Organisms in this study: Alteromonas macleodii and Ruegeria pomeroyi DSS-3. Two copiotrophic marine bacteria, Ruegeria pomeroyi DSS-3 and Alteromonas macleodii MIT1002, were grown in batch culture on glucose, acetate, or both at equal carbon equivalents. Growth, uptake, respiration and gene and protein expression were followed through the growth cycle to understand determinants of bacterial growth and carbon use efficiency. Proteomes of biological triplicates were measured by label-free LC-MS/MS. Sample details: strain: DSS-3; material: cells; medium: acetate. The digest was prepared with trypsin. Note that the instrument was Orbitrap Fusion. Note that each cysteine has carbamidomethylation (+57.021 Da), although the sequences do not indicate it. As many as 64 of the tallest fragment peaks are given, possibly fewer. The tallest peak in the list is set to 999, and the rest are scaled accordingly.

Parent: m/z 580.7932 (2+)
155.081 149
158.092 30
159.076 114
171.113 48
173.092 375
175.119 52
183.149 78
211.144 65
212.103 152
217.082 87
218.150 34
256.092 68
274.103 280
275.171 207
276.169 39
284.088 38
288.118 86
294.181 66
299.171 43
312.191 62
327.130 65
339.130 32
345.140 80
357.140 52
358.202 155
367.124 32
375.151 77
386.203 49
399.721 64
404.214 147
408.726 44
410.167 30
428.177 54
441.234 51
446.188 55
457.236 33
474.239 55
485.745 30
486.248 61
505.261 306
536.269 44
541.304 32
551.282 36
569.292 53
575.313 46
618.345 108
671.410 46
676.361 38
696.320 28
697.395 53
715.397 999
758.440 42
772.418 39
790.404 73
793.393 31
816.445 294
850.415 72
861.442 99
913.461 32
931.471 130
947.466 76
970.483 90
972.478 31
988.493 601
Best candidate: ATGDTPLTEGAK, 99%
Mods: none | Elemental formula: C48H81N13O20 | Monoisotopic mass: 1159.5721 Da | Precursor error: -0.2 ppm | Intensity explained: 81% | Protein: DNA topoisomerase 1 (topA, Q5LNX4) | Position in protein: 456-467 | Measured neutral mass: 1159.572 Da
Peaks accounted for:
* 218.150 = y2+
* 275.171 = y3+
* 404.214 = y4+
* 505.261 = y5+
* 618.345 = y6+
* 715.397 = y7+
* 358.202 = y7++
* 816.445 = y8+
* 408.726 = y8++
* 931.471 = y9+
* 988.493 = y10+
* 173.092 = b2+
* 345.140 = b4+
* 446.188 = b5+
* 386.203 = y4-H2O+
* 399.721 = y8-H2O++
* 913.461 = y9-H2O+
* 457.236 = y9-H2O++
* 970.483 = y10-H2O+
* 485.745 = y10-H2O++
* 536.269 = y11-H2O++
* 155.081 = b2-H2O+
* 212.103 = b3-H2O+
* 327.130 = b4-H2O+
* 428.177 = b5-H2O+
* 159.076 = internal TG
* 183.149 = internal PL-CO
* 211.144 = internal PL
* 217.082 = internal DT
* 256.092 = internal TGD-H2O
* 274.103 = internal TGD
* 288.118 = internal TEG
* 294.181 = internal TPL-H2O
* 312.191 = internal TPL
* 375.151 = internal TGDT
* 441.234 = internal PLTE
* 569.292 = internal PLTEGA